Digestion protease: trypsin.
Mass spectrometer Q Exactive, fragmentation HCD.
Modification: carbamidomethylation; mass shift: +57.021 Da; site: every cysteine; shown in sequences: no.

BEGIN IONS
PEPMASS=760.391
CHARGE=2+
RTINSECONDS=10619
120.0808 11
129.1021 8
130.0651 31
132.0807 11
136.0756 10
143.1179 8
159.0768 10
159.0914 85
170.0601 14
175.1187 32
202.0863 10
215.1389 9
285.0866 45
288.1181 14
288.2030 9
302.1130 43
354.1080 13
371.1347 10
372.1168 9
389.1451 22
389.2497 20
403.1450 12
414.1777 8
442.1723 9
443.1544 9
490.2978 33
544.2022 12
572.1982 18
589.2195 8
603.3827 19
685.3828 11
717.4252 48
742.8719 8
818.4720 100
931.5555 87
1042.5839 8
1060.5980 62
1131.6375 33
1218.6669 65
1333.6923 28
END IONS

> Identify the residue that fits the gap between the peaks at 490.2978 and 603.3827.
They sit 113.0849 apart, and that matches leucine or isoleucine (L/I) (residue mass 113.0841).

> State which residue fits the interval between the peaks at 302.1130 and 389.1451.
It works out to 87.0321, which fits serine (S) (residue mass 87.0320).

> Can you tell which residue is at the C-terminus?
It is arginine (R).

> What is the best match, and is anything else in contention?
WDSAELTNLTTIR
Posterior probability: 0.99

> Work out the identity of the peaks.
159.0768 [internal SA], 159.0914 [imm. W], 175.1187 [y1], 215.1389 [internal LT], 288.1181 [internal SAE], 288.2030 [y2], 302.1130 [b2], 371.1347 [b3-H2O], 389.1451 [b3], 389.2497 [y3], 403.1450 [internal DSAE], 442.1723 [b4-H2O], 490.2978 [y4], 589.2195 [b5], 603.3827 [y5], 717.4252 [y6], 818.4720 [y7], 931.5555 [y8], 1042.5839 [y9-H2O], 1060.5980 [y9], 1131.6375 [y10], 1218.6669 [y11], 1333.6923 [y12]

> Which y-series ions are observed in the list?
y1, y2, y3, y4, y5, y6, y7, y8, y9, y10, y11 and y12.

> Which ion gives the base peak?
The identity of the m/z 818.4720 peak is y7: the last 7 residues (TNLTTIR), charge 1+.

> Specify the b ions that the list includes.
b2, b3 and b5.